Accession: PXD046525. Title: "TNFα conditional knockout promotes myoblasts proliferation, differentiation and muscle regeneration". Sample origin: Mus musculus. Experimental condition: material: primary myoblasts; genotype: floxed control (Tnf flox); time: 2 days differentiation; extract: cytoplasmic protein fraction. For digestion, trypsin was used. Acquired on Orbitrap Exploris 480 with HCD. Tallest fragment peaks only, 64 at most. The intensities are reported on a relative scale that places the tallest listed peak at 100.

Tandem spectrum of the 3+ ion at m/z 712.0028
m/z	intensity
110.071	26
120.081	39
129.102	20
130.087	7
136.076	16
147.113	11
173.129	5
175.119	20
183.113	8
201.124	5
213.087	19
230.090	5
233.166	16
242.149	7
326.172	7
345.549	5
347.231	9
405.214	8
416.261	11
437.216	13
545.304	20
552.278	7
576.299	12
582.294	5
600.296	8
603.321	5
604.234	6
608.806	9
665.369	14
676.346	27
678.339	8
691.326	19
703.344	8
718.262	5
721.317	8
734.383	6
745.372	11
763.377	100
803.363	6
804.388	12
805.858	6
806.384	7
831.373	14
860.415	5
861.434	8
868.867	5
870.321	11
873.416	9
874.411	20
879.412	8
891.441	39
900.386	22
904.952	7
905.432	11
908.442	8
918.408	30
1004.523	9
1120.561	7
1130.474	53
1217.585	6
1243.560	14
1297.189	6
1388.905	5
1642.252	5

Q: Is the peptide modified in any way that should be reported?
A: No modifications to list.

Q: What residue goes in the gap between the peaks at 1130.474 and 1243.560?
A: The gap equals 113.086 and corresponds to leucine or isoleucine (L/I), which has a residue mass of 113.084.

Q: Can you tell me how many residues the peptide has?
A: Residue count: 19.

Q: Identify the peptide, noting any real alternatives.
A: IFCCHGGLSPDLQSMEQIR
Match probability: 99%
Competing matches: none

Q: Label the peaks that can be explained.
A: 763.377 is y6+, 1130.474 is b11+, 120.081 is immonium F, 891.441 is y7+, 918.408 is b9+, 676.346 is y5+, 110.071 is immonium H, 900.386 is b9-H2O+, 175.119 is y1+, 545.304 is y4+, 874.411 is y7-NH3+, 213.087 is int. PD, 233.166 is a2+, 1243.560 is b12+, 831.373 is b8+, 437.216 is y7-H2O++, 416.261 is y3+, 745.372 is y6-H2O+, 1004.523 is y8+, 608.806 is y10++, 873.416 is y7-H2O+, 721.317 is b14-NH3++, 183.113 is int. LS-H2O, 600.296 is y10-NH3++, 242.149 is int. LQ, 326.172 is int. PDL, 604.234 is b5+, 173.129 is int. LS-CO, 201.124 is int. LS

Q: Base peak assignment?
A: The signal at m/z 763.377 corresponds to y6+, namely the last 6 residues (SMEQIR), charge 1+.

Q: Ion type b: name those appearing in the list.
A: b5, b8, b9, b11 and b12.

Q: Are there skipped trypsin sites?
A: None.

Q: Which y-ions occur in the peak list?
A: y1, y3, y4, y5, y6, y7, y8 and y10.